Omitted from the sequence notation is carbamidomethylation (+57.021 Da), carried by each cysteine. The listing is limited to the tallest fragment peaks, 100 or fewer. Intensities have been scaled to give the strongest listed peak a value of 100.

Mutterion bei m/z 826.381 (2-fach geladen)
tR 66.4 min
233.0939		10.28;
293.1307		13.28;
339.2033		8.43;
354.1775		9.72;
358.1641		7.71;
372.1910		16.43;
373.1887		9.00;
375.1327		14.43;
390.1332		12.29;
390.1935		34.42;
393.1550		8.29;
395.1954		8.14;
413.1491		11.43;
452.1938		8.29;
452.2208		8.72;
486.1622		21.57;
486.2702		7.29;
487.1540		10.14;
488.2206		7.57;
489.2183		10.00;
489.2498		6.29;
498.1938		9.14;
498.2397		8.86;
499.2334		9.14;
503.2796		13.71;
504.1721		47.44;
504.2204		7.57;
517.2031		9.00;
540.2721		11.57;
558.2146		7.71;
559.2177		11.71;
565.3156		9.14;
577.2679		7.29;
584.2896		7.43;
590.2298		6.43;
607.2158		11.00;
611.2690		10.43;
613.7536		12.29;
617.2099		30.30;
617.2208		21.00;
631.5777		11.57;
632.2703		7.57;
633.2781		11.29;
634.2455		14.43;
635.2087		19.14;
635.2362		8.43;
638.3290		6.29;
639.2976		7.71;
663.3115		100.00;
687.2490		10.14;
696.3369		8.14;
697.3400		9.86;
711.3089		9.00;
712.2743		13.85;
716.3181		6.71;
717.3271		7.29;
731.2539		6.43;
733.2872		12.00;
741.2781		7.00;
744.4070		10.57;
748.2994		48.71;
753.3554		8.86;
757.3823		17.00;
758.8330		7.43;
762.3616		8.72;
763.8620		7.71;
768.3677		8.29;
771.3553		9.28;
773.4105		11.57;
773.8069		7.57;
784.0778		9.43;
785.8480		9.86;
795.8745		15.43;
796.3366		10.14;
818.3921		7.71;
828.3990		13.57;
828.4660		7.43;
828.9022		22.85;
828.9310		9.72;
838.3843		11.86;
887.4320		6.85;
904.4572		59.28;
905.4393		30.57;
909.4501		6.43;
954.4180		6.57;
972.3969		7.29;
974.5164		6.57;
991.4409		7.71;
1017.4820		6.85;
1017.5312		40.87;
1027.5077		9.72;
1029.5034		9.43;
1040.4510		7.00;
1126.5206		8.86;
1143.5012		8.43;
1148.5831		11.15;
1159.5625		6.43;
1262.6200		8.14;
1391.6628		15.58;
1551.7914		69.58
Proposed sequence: EMENMIQICIENK
Probability correct: 99%
Mods: only the fixed ones
Formula: C67H114N18O24S3
Calculated mass: 1650.7415 Da
Bonds covered: 8 of 12
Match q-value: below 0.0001
Protein match: Predicted oxidoreductase (SAMN05444388_109100, A0A1M5S2R3)
Precursor neutral mass: 1650.747 Da
Residues the ladder does not order: E1-M2, Q7-I8, E11-K13
Labelled peaks: 233.0939 [a2], 372.1910 [y3-18], 373.1887 [int. MIQ], 375.1327 [int. MEN], 390.1332 [b3], 390.1935 [y3], 486.1622 [b4-18], 486.2702 [int. MIQI], 487.1540 [b4-17], 503.2796 [y4], 504.1721 [b4], 517.2031 [int. CIEN], 607.2158 [a5], 617.2099 [b5-18], 635.2087 [b5], 663.3115 [y5], 696.3369 [y11(2+)], 748.2994 [b6], 753.3554 [y12-17(2+)], 887.4320 [y7-17], 904.4572 [y7], 1017.5312 [y8], 1148.5831 [y9], 1262.6200 [y10], 1391.6628 [y11]

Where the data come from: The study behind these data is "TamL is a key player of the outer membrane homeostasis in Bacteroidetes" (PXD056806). This sample is of Flavobacterium johnsoniae origin. Sample details: medium: CYE medium. Protease for the digest: trypsin. MS used: timsTOF Pro.